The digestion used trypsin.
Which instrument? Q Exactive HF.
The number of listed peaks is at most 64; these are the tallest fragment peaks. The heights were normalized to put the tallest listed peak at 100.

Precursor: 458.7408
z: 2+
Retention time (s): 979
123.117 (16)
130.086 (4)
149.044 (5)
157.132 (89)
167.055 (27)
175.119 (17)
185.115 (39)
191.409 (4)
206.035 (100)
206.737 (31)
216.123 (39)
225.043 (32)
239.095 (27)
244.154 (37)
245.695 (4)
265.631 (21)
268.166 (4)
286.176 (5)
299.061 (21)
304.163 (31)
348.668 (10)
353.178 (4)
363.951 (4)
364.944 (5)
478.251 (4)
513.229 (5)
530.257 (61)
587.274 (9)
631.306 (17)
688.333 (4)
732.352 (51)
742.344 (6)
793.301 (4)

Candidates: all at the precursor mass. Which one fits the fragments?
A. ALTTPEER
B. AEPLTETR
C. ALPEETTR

A
Match counts for b and y ions: 7 for A, 1 for B and 2 for C.

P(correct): 99%
Fragment assignments: a2 at 157.13; y1 at 175.12; y4++ at 265.63; b3-H2O at 268.17; b3 at 286.18; y2 at 304.16; y4-NH3 at 513.23; y4 at 530.26; y5 at 631.31; y6 at 732.35